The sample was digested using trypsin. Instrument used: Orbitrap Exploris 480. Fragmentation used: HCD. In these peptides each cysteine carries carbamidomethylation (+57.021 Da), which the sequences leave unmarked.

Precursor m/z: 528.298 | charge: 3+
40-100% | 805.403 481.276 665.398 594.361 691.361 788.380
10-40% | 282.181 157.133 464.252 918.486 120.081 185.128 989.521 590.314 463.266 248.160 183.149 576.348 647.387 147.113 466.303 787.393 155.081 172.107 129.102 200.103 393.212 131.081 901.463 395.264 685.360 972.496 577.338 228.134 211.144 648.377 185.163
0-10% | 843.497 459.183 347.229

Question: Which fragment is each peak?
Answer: {"y1": 147.113, "y2": 248.160, "y3": 347.229, "y5": 590.314, "y6": 691.361, "y7": 805.403, "y8": 918.486, "y9": 989.521, "b2": 200.103, "b5": 481.276, "b6": 594.361, "b7": 665.398, "y1-H2O": 129.102, "y7-H2O": 787.393, "y7-NH3": 788.380, "y8-NH3": 901.463, "y9-NH3": 972.496, "b4-NH3": 393.212, "b5-H2O": 463.266, "b5-NH3": 464.252, "b6-H2O": 576.348, "b6-NH3": 577.338, "b7-H2O": 647.387, "b7-NH3": 648.377, "a2": 172.107, "internal IA-CO": 157.133, "internal PI-CO": 183.149, "internal IA": 185.128, "internal PI": 211.144, "internal LN": 228.134, "internal API": 282.181, "internal PIAI": 395.264, "internal NTNE": 459.183, "internal PIAIA": 466.303}

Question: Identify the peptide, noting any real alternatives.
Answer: QAPIAIALNTNEVTK
Reliability: 0.99

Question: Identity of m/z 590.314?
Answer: That peak, m/z 590.314, is y5: the last 5 residues (NEVTK), charge 1+.

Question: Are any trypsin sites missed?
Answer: None.